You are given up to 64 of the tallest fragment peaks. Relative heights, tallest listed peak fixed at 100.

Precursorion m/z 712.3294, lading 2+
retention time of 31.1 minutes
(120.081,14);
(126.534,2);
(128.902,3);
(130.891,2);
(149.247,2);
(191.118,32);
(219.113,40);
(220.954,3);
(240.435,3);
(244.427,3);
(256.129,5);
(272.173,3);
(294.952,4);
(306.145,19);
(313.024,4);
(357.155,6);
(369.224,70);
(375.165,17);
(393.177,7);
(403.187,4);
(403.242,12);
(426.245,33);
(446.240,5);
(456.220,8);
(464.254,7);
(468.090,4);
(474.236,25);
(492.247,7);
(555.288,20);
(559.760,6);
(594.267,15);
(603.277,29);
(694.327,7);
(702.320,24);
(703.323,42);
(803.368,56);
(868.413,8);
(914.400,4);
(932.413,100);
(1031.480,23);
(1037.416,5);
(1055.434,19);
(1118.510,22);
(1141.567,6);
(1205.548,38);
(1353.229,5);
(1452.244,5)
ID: AFSSVETM(+15.99)EGPPR
Confidence in the match: 0.99
Modified residues: oxidation on M8
Molecular formula: C60H94N16O22S
Calculated mass: 1422.6449 Da
Intensity explained: 87%
Bonds covered: 10 of 12
Protein: Zinc finger protein 581 (ZNF581, Q9P0T4)
Precursor neutral mass: 1422.644 Da
Stretches of unproven order: A1-F2, P12-R13
Annotated peaks: 120.08 imm F, 191.12 a2, 219.11 b2, 272.17 y2, 306.15 b3, 369.22 y3, 375.17 b4-H2O, 393.18 b4, 426.25 y4, 474.24 b5-H2O, 492.25 b5, 555.29 y5, 559.76 y10^2+, 594.27 y11-H2O^2+, 603.28 y11^2+, 702.32 y6, 703.32 p-H2O^2+, 803.37 y7, 868.41 y8-CH4SO, 914.40 y8-H2O, 932.41 y8, 1031.48 y9, 1037.42 b10-H2O, 1055.43 b10, 1118.51 y10, 1205.55 y11

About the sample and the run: Species: Homo sapiens. Fragmentation mode: HCD.